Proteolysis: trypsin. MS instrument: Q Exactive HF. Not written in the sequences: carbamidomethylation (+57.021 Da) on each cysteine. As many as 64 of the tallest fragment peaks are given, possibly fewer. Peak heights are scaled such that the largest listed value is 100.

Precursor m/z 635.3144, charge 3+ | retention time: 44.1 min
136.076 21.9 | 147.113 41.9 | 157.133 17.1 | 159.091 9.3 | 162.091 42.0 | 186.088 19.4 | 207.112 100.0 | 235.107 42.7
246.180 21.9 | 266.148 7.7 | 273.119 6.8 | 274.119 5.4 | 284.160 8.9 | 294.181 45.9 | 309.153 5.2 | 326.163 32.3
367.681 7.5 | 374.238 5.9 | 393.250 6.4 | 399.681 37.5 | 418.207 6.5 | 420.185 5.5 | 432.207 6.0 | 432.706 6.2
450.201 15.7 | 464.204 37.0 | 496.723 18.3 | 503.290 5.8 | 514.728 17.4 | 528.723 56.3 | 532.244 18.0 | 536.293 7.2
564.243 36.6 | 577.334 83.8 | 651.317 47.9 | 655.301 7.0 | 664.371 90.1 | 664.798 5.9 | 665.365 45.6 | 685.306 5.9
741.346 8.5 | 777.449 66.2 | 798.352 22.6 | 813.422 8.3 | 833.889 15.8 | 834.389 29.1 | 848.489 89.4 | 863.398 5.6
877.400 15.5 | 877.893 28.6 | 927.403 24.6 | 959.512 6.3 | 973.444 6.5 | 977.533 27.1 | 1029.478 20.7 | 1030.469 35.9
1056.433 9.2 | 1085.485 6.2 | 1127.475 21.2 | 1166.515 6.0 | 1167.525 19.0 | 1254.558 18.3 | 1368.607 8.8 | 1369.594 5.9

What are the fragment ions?
147.113 -> y1 | 266.148 -> int. PSV-H2O | 284.160 -> int. PSV | 294.181 -> y2 | 326.163 -> b5²⁺ | 393.250 -> y3 | 399.681 -> b6²⁺ | 464.204 -> b7²⁺ | 528.723 -> b8²⁺ | 536.293 -> b4 | 564.243 -> b9²⁺ | 577.334 -> y5 | 651.317 -> b5 | 655.301 -> b11-H2O²⁺ | 664.371 -> y6 | 777.449 -> y7 | 798.352 -> b6 | 848.489 -> y8 | 863.398 -> b7-CH4SO | 927.403 -> b7 | 959.512 -> y9-H2O | 977.533 -> y9 | 1056.433 -> b8 | 1127.475 -> b9

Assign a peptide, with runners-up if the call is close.
* HRLEDM[Oxidation]EQ[Deamidated]ALSPSVFK (confidence 0.99)

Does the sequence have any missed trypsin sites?
Yes, 1; the enzyme did not cut after R2.

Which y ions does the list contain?
y1, y2, y3, y5, y6, y7, y8 and y9.

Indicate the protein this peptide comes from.
Plasma protease C1 inhibitor (SERPING1, P05155), residues 365 to 380.